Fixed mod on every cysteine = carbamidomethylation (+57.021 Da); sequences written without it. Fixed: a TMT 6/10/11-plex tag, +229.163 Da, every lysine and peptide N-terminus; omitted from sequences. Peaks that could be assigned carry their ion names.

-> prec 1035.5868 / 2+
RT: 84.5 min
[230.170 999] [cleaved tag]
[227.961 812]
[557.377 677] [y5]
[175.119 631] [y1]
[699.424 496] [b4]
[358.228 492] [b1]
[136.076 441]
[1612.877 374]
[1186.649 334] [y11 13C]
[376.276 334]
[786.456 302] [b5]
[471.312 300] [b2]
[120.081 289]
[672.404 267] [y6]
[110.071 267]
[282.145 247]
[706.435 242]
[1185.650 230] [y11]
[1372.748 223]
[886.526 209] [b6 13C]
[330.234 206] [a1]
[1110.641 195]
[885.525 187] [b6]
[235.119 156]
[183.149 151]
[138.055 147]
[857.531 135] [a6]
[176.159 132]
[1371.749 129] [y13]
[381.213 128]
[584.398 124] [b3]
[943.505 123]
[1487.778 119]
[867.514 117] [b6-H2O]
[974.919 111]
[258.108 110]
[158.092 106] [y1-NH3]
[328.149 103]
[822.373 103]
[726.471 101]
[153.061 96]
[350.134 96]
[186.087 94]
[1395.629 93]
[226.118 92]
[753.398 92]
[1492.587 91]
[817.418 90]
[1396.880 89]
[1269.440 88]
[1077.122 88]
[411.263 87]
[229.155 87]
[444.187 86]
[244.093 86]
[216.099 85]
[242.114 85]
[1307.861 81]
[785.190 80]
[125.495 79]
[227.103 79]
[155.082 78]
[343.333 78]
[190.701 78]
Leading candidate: QLLDSVPLSTDDGVLLR
P(correct): 99%
Other possibilities: none in contention
Modifications: only the fixed ones
Formula: C88[13C]4H157N22[15N]O30
Calculated monoisotopic mass: 2069.1571 Da
Intensity explained: 46%
Bond coverage: 9 of 16
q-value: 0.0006
Neutral mass: 2069.159 Da

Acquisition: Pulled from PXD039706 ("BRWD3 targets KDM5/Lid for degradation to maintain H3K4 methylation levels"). The material is from Drosophila melanogaster. Conditions of this sample: material: embryos; time: 18-24 h after egg laying; extract: anti-HA immunoprecipitation; mixed conditions: BRWD3-HA IP and Oregon-R control IP, 3 replicates each. Enzymatic digestion was performed using trypsin. Spectra were recorded on Orbitrap Fusion using HCD fragmentation.